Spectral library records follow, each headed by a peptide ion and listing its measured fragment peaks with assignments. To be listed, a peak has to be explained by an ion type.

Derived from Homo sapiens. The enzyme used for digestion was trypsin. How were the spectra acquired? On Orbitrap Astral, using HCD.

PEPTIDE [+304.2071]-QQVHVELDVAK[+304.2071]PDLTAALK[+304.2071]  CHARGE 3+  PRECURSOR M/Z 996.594
m/z: 110.071; height: 27; annotation: imm H
m/z: 305.212; height: 55; annotation: cleaved tag
m/z: 399.236; height: 26; annotation: b4 2+
m/z: 433.269; height: 13; annotation: b1
m/z: 448.767; height: 16; annotation: b5 2+
m/z: 451.318; height: 29; annotation: y1
m/z: 533.336; height: 20; annotation: a2
m/z: 561.330; height: 99; annotation: b2
m/z: 660.396; height: 47; annotation: b3
m/z: 712.392; height: 19; annotation: b10 2+
m/z: 718.439; height: 19; annotation: int(DVAK[+304.2071])
m/z: 797.454; height: 63; annotation: b4
m/z: 807.524; height: 16; annotation: y5
m/z: 868.064; height: 21; annotation: y11 2+
m/z: 879.501; height: 20; annotation: b5-NH3
m/z: 928.558; height: 15; annotation: b11 2+
m/z: 1132.688; height: 100; annotation: y8
m/z: 1405.804; height: 17; annotation: b10-H2O
m/z: 1423.800; height: 22; annotation: b10
Estimated probability: 0.99